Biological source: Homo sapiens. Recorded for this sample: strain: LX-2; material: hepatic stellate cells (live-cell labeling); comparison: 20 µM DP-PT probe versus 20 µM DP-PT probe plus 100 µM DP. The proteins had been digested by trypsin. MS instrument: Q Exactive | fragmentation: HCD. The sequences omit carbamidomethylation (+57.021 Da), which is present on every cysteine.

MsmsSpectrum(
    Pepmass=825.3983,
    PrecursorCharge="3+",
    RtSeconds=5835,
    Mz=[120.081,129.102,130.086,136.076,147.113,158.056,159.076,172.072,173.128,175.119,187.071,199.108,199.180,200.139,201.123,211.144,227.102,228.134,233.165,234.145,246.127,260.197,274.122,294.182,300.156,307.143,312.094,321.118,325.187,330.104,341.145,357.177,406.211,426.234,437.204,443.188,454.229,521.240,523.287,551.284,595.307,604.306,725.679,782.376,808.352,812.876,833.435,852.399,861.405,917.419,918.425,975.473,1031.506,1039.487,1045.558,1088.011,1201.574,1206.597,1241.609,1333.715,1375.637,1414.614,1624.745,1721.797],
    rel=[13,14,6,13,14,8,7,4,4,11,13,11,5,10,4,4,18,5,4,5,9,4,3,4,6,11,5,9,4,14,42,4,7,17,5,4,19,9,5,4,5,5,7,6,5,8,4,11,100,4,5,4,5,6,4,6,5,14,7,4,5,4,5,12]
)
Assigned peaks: none made
Proposed peptide: unassigned